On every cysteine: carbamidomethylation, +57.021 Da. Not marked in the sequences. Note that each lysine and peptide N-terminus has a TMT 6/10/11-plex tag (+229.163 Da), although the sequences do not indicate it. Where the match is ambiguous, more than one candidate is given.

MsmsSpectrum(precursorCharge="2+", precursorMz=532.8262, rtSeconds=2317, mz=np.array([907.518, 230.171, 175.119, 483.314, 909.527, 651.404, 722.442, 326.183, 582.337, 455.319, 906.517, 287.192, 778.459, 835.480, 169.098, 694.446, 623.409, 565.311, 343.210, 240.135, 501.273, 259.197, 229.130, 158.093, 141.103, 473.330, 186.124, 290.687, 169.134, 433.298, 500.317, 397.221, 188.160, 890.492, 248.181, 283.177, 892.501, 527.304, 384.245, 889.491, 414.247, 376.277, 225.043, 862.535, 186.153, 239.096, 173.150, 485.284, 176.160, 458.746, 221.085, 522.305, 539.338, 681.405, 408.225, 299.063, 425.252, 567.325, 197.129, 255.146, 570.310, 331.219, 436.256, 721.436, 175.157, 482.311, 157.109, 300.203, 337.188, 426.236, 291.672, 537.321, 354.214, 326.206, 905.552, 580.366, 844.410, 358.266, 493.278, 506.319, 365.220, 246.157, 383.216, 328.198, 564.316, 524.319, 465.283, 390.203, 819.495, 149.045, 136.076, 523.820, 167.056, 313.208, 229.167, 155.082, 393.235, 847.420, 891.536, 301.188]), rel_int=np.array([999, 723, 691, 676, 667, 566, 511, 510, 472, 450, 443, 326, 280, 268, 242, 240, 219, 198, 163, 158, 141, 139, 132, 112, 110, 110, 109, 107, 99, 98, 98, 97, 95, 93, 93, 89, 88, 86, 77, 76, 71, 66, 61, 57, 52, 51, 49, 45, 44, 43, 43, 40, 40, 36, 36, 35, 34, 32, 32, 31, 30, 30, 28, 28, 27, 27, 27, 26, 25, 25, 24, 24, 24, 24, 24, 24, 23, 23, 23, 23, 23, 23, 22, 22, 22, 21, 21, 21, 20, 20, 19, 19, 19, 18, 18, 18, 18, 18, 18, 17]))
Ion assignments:
y1 175.119
y2 246.157
y3 343.210
y4 414.247
y5 485.284
y6 582.337
y6²⁺ 291.672
y7 681.405
y8 778.459
b1 287.192
b2 384.245
b3 483.314
b4 580.366
b5 651.404
b6 722.442
b7 819.495
y1-H2O 157.109
y1-NH3 158.093
y2-NH3 229.130
y3-NH3 326.183
y4-NH3 397.221
y6-NH3 565.311
a1 259.197
a3 455.319
a5 623.409
a6 694.446
p-H2O²⁺ 523.820
internal-PA-CO 141.103
internal-PA 169.098
internal-PV-CO 169.134
internal-PV 197.129
internal-PAA 240.135
internal-PAAP 337.188
internal-PVPA 365.220
internal-PAAPA 408.225
internal-PVPAA 436.256
whole tag 230.171
p-H2O²⁺ iso1 524.319
Proposed sequence: GPVPAAPAR
Probability: 0.99
Modified residues: only the fixed ones
Bonds covered: 8 of 8
Protein: Periaxin (Prx, O55103)
Location: 177-185
Species: Mus musculus
Precursor neutral mass: 1063.638 Da
Stretches of unproven order: none

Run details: Species of origin: Mus musculus. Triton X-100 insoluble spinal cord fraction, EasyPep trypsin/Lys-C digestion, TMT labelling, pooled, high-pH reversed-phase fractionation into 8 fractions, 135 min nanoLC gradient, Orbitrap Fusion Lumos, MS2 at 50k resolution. Sample conditions: material: spinal cord, Triton X-100 insoluble fraction; extract: 0.5% Triton X-100 insoluble fraction. Proteolysis was carried out with trypsin. Spectra from Orbitrap Fusion Lumos.